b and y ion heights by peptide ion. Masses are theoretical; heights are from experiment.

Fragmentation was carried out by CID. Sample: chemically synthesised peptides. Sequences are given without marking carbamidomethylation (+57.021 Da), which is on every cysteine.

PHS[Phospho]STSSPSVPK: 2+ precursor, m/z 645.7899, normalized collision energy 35
235.119 = 80 (b2)
244.166 = 130 (y2)
343.234 = 20 (y3)
402.117 = 30 (b3)
430.266 = 20 (y4)
474.677 = 10 (b9 2+)
489.149 = 10 (b4)
527.319 = 80 (y5)
528.734 = 40 (y10 2+)
572.737 = 60 (b11 2+)
590.197 = 30 (b5)
597.264 = 999 (y11 2+)
614.351 = 180 (y6)
701.383 = 30 (y7)
764.261 = 30 (b7)
802.430 = 40 (y8)
889.463 = 50 (y9)
1047.414 = 100 (b10)
1056.461 = 40 (y10)

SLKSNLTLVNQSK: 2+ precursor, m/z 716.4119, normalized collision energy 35
234.145 = 50 (y2)
329.218 = 60 (b3)
344.703 = 30 (y6 2+)
362.203 = 60 (y3)
372.716 = 20 (b7 2+)
395.227 = 20 (y7 2+)
416.250 = 140 (b4)
429.258 = 40 (b8 2+)
476.246 = 529 (y4)
478.792 = 20 (b9 2+)
508.790 = 10 (y9 2+)
530.293 = 110 (b5)
535.814 = 20 (b10 2+)
552.306 = 20 (y10 2+)
575.315 = 370 (y5)
599.843 = 50 (b11 2+)
616.354 = 999 (y11 2+)
643.377 = 440 (b6)
672.896 = 100 (y12 2+)
688.399 = 470 (y6)
744.425 = 90 (b7)
789.446 = 659 (y7)
857.509 = 190 (b8)
902.531 = 390 (y8)
956.578 = 280 (b9)
1016.573 = 340 (y9)
1070.620 = 60 (b10)
1103.605 = 859 (y10)
1198.679 = 90 (b11)
1231.700 = 80 (y11)
1285.711 = 40 (b12)

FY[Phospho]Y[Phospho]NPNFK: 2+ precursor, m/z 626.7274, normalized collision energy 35
253.142 = 20 (y4 2+)
294.181 = 140 (y2)
310.164 = 30 (y5 2+)
391.105 = 539 (b2)
408.224 = 80 (y3)
505.277 = 649 (y4)
619.320 = 240 (y5)
634.135 = 150 (b3)
748.178 = 539 (b4)
845.231 = 110 (b5)
862.349 = 999 (y6)
959.274 = 160 (b6)
1105.379 = 200 (y7)
1106.342 = 250 (b7)